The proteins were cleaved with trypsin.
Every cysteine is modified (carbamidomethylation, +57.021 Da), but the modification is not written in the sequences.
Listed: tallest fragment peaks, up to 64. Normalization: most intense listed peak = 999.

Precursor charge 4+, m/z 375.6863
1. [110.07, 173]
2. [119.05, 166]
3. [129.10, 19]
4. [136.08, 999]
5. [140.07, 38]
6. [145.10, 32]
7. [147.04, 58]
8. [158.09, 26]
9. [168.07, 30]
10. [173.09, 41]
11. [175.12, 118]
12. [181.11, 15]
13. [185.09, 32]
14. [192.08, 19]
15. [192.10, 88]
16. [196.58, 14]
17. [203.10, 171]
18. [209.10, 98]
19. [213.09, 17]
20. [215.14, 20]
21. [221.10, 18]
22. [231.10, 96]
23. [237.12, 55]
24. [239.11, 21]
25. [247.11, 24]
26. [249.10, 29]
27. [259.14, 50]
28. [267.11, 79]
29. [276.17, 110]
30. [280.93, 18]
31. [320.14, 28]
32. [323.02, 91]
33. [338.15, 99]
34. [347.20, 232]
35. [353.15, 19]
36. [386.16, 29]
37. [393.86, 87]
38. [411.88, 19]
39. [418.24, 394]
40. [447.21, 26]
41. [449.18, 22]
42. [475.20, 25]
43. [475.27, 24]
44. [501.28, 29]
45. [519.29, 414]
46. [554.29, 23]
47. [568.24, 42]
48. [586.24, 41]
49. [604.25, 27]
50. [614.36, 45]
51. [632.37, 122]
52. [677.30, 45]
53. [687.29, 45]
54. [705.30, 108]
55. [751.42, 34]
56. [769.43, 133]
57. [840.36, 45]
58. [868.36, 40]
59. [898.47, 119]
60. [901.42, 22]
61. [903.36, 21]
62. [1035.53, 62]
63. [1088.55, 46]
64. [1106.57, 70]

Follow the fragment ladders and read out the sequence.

The neutral mass is 1498.716 Da for the 4+ precursor at m/z 375.6863.

Start at 19.018 (water plus a proton) and follow the y series from the C-terminus:
y1 175.12: +156.10 = R
y2 276.17: +101.05 = T
y3 347.20: +71.03 = A
y4 418.24: +71.04 = A
y5 519.29: +101.05 = T
y6 632.37: +113.08 = L/I
y7 769.43: +137.06 = H
y8 898.47: +129.04 = E
y9 1035.53: +137.06 = H
y10 1106.57: +71.04 = A
Spacing between the final y ion and MH+: 393.15 = residues not identified by this step

Putting the steps together: [393.15 Da]AHEHLTAATR. This is not a full sequence. L stands for leucine or isoleucine, which have the same mass.

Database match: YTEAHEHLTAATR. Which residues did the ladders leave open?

YTE weighs 393.154, for the gap of 393.15.
Total: 1498.716 Da calculated, 1498.716 Da from the precursor.

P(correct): 0.99
Fragment annotation: 110.07 is Imm-H, 136.08 is Imm-Y, 145.10 is internal TA-CO, 158.09 is y(1)-NH3, 173.09 is internal TA, 175.12 is y(1), 181.11 is internal AH-CO, 203.10 is internal TE-CO, 209.10 is internal AH, 213.09 is internal TE-H2O, 215.14 is internal LT, 231.10 is internal TE, 237.12 is a(2), 239.11 is internal HE-CO, 247.11 is b(2)-H2O, 249.10 is internal HE-H2O, 259.14 is y(2)-NH3, 267.11 is internal HE, 276.17 is y(2), 320.14 is internal EAH-H2O, 338.15 is internal EAH, 347.20 is y(3), 418.24 is y(4), 475.20 is internal AHEH, 501.28 is y(5)-H2O, 519.29 is y(5), 614.36 is y(6)-H2O, 632.37 is y(6), 751.42 is y(7)-H2O, 769.43 is y(7), 840.36 is a(7), 868.36 is b(7), 898.47 is y(8), 1035.53 is y(9), 1088.55 is y(10)-H2O, 1106.57 is y(10)